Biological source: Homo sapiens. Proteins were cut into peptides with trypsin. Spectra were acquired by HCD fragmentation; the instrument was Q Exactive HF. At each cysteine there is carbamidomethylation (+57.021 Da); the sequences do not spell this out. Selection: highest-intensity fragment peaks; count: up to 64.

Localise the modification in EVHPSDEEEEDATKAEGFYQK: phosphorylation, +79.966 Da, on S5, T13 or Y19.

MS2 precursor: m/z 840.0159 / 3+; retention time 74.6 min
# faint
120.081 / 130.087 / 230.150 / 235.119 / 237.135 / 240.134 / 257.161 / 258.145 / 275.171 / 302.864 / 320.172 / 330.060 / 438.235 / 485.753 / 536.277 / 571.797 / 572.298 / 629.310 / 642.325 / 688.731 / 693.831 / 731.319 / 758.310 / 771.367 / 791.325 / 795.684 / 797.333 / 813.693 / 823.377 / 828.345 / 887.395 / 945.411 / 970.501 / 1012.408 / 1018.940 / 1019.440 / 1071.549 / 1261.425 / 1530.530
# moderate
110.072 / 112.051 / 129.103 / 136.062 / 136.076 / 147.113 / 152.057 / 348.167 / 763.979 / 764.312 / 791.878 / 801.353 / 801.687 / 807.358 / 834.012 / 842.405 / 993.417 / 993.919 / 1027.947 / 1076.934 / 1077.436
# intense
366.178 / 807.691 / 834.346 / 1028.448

Ion(s) y9^2+ at 536.277, y10^2+ at 571.797 and y11^2+ at 629.310: match for S5, no match for T13. What is seen for y5 at 642.325, y7 at 842.405 and y8 at 970.501 fits S5 and does not fit Y19. S5 is the modified position, so the peptide reads EVHPS[Phospho]DEEEEDATKAEGFYQK.

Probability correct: 0.99
Fragment matches: 147.113 is y1 +K; 275.171 is y2 +Q; 438.235 is y3 +Y; 642.325 is y5 +GF; 771.367 is y6 +E; 842.405 is y7 +A; 970.501 is y8 +K; 485.753 is y8^2+; 1071.549 is y9 +T; 536.277 is y9^2+; 571.797 is y10^2+ +A; 629.310 is y11^2+ +D; 693.831 is y12^2+ +E; 887.395 is y15^2+ +EEE; 1076.934 is y18^2+ +PS[Phospho]D; 763.979 is y19^3+ +H; 366.178 is b3 +EVH; 1261.425 is b10; 688.731 is b11^2+ +D; 129.103 is y1-H2O; 130.087 is y1-NH3; 257.161 is y2-H2O; 258.145 is y2-NH3; 1027.947 is y18-H3PO4^2+; 348.167 is b3-H2O; 1530.530 is b13-H2O; 807.358 is parent-H3PO4^3+; 834.012 is parent-H2O^3+; 834.346 is parent-NH3^3+; 230.150 is int. TK; 235.119 is int. HP; 237.135 is int. VH; 110.072 is imm H; 120.081 is imm F; 136.076 is imm Y; 764.312 is y19^3+ isotope; 1028.448 is y18-H3PO4^2+ isotope; 1077.436 is y18^2+ isotope